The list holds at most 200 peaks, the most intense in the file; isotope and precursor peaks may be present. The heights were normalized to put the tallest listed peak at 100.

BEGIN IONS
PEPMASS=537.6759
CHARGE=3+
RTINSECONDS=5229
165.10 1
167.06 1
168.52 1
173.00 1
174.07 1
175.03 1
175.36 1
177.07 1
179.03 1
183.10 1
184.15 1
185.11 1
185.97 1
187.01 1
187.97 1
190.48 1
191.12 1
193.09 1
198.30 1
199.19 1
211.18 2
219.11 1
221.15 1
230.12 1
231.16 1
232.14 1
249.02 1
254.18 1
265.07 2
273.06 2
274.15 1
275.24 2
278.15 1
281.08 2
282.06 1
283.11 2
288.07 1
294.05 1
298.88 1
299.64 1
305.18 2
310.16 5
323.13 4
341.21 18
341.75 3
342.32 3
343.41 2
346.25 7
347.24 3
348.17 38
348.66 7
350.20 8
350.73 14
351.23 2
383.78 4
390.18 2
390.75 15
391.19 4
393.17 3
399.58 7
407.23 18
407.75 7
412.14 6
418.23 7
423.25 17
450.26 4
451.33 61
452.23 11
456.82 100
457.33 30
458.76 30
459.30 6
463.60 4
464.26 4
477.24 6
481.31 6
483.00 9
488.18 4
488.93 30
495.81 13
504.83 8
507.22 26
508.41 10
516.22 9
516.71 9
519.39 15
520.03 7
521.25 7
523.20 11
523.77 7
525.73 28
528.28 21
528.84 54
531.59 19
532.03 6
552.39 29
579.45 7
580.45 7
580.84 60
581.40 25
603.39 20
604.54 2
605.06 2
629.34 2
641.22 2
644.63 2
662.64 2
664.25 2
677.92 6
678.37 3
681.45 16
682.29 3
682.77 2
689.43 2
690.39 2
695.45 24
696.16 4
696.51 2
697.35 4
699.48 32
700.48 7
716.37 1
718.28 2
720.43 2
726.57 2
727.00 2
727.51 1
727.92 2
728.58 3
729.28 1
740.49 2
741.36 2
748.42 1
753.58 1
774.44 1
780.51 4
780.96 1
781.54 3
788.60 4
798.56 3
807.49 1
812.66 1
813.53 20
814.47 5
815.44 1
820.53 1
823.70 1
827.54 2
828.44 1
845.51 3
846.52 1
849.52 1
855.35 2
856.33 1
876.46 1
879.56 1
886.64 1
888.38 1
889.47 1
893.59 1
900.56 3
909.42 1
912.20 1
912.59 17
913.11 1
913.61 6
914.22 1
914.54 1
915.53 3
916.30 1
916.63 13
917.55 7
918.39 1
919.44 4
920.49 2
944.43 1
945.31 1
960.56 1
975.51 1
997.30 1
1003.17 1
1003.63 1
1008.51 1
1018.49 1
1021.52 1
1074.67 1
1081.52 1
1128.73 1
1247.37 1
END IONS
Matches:
* (tmtpro)-GAGLPIVFTK(tmtpro), 0.99
Formula: C64[13C]14H129N13[15N]4O18
Precursor error: +0.4 ppm
Explained intensity: 28%
Cleavages seen: 6 of 9
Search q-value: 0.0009
Protein: Methyltransferase (KY5_6657, A0A291QJQ8)
Precursor neutral mass: 1610.006 Da
Peak assignments: 451.33 y1; 552.39 y2; 699.48 y3; 350.20 y3++; 798.56 y4; 504.83 y6++; 603.39 b4; 350.73 b5++; 813.53 b6; 407.23 b6++; 912.59 b7; 580.84 b9++; 681.45 y3-H2O; 780.51 y4-H2O; 495.81 y6-H2O++; 452.23 y1 13C; 604.54 b4 13C; 682.29 y3-H2O 13C; 814.47 b6 13C

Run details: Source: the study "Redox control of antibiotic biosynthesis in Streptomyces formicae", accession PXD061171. The sample derives from Streptomyces formicae. Experimental condition: material: whole-cell biomass; medium: SFM agar; time: 5 days growth. The peptides come from proteins digested with trypsin. These are CID spectra acquired on Orbitrap Eclipse. Fragment m/z values are accurate only to about 0.5.